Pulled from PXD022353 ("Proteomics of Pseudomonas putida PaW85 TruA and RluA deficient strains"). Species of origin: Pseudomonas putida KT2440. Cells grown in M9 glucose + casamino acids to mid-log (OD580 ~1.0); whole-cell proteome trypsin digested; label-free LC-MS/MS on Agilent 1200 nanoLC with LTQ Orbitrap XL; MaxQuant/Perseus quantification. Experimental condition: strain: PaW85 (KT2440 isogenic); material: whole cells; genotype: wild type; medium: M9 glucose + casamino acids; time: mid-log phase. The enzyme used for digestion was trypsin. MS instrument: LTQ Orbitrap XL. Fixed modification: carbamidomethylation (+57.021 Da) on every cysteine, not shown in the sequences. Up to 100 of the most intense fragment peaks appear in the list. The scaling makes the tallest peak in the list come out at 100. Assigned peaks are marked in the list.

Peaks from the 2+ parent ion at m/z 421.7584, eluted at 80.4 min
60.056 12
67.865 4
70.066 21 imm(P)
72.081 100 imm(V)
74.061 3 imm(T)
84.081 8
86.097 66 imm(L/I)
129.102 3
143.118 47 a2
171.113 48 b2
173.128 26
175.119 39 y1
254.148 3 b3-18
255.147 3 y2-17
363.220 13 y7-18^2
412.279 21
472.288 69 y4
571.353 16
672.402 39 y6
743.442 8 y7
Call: VATVSLPR [0.80]; or VATVTVPR [0.10]
Measured neutral mass: 841.502 Da